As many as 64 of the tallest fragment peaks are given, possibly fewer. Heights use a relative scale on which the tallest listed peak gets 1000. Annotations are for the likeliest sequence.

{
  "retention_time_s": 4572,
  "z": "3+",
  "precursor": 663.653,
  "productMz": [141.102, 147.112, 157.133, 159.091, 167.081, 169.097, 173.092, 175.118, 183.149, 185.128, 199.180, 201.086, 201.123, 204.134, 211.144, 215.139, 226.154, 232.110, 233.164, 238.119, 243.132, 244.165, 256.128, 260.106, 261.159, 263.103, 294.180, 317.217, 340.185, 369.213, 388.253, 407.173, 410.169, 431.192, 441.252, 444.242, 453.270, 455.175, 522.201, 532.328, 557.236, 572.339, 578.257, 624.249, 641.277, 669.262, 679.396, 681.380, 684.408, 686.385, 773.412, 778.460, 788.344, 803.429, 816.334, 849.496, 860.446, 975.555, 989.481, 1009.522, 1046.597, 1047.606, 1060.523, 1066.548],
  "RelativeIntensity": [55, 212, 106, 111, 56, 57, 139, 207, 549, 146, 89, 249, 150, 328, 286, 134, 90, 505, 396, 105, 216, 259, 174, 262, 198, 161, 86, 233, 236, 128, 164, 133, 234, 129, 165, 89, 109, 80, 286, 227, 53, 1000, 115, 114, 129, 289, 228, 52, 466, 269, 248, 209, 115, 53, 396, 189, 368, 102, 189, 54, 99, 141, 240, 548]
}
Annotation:
147.112	y1
204.134	y2
317.217	y3
388.253	y4
572.339	y6
686.385	y7
773.412	y8
860.446	y9
989.481	y10
1060.523	y11
260.106	b2
407.173	b3
522.201	b4
669.262	b5
816.334	b6
232.110	a2
641.277	a5
788.344	a6
238.119	int. PSA-H2O
256.128	int. PSA
369.213	int. PSAL
410.169	int. FDF
557.236	int. FDFF
Match: C[+57.0215]VFDFFIAESSNPSALGK
Assignment confidence: confident
Monoisotopic mass: 1987.9350 Da
Share of listed intensity explained: 46%
Backbone bonds with an ion: 15 of 17
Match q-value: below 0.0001
Species: Phaeodactylum tricornutum
Neutral mass: 1987.937 Da
Stretches of unproven order: C1-V2, P13-S14

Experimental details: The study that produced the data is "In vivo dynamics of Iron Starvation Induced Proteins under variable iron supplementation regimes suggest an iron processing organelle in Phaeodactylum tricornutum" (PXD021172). This one is from Phaeodactylum tricornutum. Recorded for this sample: material: cells. Digest: trypsin. The spectra were recorded on Q Exactive Plus.